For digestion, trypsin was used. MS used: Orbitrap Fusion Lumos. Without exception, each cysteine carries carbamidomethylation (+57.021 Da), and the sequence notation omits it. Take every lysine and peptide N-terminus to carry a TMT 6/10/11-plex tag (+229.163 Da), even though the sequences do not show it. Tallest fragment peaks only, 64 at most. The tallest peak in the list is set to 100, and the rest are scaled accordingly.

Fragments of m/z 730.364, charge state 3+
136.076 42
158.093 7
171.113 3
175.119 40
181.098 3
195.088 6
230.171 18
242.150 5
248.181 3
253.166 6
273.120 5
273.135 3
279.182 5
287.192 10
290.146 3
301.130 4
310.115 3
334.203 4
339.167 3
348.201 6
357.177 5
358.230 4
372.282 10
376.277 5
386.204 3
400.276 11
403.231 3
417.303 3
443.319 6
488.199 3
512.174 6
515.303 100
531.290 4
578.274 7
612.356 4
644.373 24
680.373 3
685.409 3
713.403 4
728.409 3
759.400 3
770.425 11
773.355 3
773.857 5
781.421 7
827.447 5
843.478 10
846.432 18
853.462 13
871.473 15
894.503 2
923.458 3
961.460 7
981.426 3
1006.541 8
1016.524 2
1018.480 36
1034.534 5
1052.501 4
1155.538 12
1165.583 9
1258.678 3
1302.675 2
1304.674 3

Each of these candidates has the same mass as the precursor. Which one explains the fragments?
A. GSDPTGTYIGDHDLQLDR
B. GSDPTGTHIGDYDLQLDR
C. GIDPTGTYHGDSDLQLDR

It's C: GIDPTGTYHGDSDLQLDR. Matched b and y ions per candidate: 8 for A, 8 for B and 20 for C.

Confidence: confident, 99%
What each peak is: Y immonium at 136.076, y1-NH3 at 158.093, y1 at 175.119, internal HG at 195.088, whole tag at 230.171, internal LQ at 242.150, y2-NH3 at 273.120, internal YH-CO at 273.135, b1 at 287.192, y2 at 290.146, internal YH at 301.130, internal HGD at 310.115, internal DLQ at 357.177, a2 at 372.282, y3-NH3 at 386.204, b2 at 400.276, y3 at 403.231, b3 at 515.303, y4 at 531.290, y10++ at 578.274, b4 at 612.356, y5 at 644.373, a5 at 685.409, b5 at 713.403, y6 at 759.400, b6 at 770.425, b13++ at 773.355, b13++ isotope at 773.857, a7 at 843.478, y7 at 846.432, b7-H2O at 853.462, b7 at 871.473, y8 at 961.460, a8 at 1006.541, b8-H2O at 1016.524, y9 at 1018.480, b8 at 1034.534, y10 at 1155.538